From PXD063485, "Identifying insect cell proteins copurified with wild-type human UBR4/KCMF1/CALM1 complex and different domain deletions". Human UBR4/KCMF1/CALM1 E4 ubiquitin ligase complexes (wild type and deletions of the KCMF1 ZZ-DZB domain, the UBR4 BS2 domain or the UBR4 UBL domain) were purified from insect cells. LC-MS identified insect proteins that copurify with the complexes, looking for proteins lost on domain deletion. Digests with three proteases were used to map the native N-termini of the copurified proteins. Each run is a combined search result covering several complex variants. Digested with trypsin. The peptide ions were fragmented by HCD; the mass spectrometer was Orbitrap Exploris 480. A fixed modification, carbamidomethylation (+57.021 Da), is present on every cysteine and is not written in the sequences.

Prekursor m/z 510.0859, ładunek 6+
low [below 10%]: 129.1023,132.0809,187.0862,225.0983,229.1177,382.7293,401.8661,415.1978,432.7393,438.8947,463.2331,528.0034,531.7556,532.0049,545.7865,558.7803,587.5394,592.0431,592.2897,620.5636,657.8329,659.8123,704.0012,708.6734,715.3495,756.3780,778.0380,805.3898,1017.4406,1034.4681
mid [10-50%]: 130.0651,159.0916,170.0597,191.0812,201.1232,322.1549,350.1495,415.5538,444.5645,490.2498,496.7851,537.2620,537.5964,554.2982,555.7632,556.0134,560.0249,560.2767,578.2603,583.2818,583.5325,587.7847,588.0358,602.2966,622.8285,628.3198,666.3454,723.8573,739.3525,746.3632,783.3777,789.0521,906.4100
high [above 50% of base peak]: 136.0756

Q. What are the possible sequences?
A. {"YWLDIQLRWGDYDSHDVERYARAK": "99%"}

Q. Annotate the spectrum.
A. 129.1023 -> y1-H2O, 136.0756 -> imm Y, 159.0916 -> imm W, 201.1232 -> y2-NH3, 225.0983 -> int(SH), 229.1177 -> int(LD), 322.1549 -> a2, 350.1495 -> b2, 382.7293 -> y6(2+), 415.1978 -> int(WLD), 415.5538 -> y10(3+), 444.5645 -> y11(3+), 463.2331 -> b3, 496.7851 -> y8(2+), 537.2620 -> y13(3+), 537.5964 -> y13(3+) 13C, 545.7865 -> y9-NH3(2+), 554.2982 -> y9(2+), 578.2603 -> b4, 622.8285 -> y10(2+), 657.8329 -> b10-NH3(2+), 666.3454 -> b10(2+), 708.6734 -> y17(3+), 715.3495 -> b11-NH3(2+), 723.8573 -> b11(2+), 746.3632 -> y18(3+), 789.0521 -> y19(3+), 805.3898 -> b12(2+)

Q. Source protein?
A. Pre-mRNA-processing-splicing factor 8 (LOC113502029, A0A7E5WFK0), residues 1687 to 1710.

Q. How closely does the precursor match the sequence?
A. The m/z calculates to 510.0862, so the error is -0.6 ppm.

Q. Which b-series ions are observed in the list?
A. b2, b3, b4, b10, b11 and b12.

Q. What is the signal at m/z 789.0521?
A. That peak, m/z 789.0521, is y19(3+): the last 19 residues (QLRWGDYDSHDVERYARAK), charge 3+.